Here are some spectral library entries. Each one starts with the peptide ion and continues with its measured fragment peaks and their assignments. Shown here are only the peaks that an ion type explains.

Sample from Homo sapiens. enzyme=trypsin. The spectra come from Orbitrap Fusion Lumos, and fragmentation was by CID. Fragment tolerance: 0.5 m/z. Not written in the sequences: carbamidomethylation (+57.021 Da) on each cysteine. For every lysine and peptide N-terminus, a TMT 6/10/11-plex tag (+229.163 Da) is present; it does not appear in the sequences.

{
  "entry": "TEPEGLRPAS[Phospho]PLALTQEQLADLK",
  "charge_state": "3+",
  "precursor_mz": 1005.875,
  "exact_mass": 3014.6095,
  "peakList": [[376.2,25,"y1"],[460.2,40,"b2"],[489.3,100,"y2"],[506.7,35,"b7++"],[604.3,25,"y3"],[625.8,98,"b10-H3PO4++"],[675.3,48,"y4"],[788.3,21,"y5"],[822.4,21,"b14-H3PO4++"],[937.0,18,"b16-H3PO4++"],[954.4,18,"y15++"],[985.9,25,"b16++"],[1065.9,57,"b18-H3PO4++"],[1122.0,17,"b19-H3PO4++"],[1157.8,27,"b20-H3PO4++"],[1171.6,23,"b19++"],[1206.8,43,"b20++"],[1230.1,50,"y20++"],[1274.5,22,"y9"],[1279.1,20,"y21++"],[1669.0,33,"y13"],[1670.0,34,"y13 iso1"]]
}
Probability: 98%

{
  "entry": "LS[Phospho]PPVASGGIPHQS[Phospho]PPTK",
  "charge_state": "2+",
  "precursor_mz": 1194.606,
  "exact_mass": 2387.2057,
  "peakList": [[412.3,32,"b2-H3PO4"],[510.2,13,"b2"],[574.3,7,"y3"],[653.4,14,"y4-H2O"],[671.4,100,"y4"],[672.3,9,"y4 iso1"],[740.5,7,"y5-H3PO4"],[776.5,6,"b6-H3PO4"],[803.4,7,"b5"],[891.1,9,"y16-H3PO4++"],[940.0,6,"y16++"],[974.5,7,"y17-H3PO4++"],[1090.6,30,"b10-H3PO4"],[1102.5,42,"y8-H3PO4"],[1160.6,9,"a10"],[1170.5,15,"b10-H2O"],[1200.6,6,"y8"],[1422.8,5,"b12"],[1427.7,6,"y11"],[1550.9,9,"b13"],[1585.9,8,"y13"],[1619.8,71,"b14-H3PO4"],[1620.8,16,"b14-H3PO4 iso1"],[1781.0,37,"y16-H3PO4"],[1860.9,8,"y16-H2O"],[1878.9,44,"y16"],[1880.0,9,"y16 iso1"]]
}
Probability: 98%